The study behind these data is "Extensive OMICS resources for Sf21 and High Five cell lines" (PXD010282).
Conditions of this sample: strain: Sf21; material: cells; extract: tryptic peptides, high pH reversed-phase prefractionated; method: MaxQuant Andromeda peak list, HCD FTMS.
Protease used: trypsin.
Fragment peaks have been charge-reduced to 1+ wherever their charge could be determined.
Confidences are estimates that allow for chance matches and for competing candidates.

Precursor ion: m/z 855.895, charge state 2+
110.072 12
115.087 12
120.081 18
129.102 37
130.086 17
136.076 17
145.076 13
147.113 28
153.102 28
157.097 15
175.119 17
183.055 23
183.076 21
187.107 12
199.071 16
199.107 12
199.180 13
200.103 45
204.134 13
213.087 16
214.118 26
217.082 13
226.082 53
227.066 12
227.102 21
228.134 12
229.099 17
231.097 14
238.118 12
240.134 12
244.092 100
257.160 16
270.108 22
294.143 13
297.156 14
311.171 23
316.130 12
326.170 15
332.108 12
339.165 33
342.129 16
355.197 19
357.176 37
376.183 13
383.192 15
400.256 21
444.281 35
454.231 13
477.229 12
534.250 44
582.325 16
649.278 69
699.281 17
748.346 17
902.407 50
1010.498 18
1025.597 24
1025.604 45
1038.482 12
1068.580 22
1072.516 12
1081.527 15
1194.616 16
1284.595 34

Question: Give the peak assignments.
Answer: y1 147.11, y3 376.18, y4 477.23, y5 534.25, y6 649.28, y7 748.35, b2 244.09, b3 357.18, y1-18 129.10, y1-17 130.09, b2-18 226.08, b2-17 227.07, b3-18 339.17, imm Y 136.08

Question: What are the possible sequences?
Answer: ENLLDTYNVN[+0.9840]GTNDK
Probability: 99%

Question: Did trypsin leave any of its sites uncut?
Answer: Zero missed sites.

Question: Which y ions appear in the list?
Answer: y1, y3, y4, y5, y6 and y7.

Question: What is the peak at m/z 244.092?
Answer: The annotation at m/z 244.092 is b2, which stands for the first 2 residues (EN), charge 1+.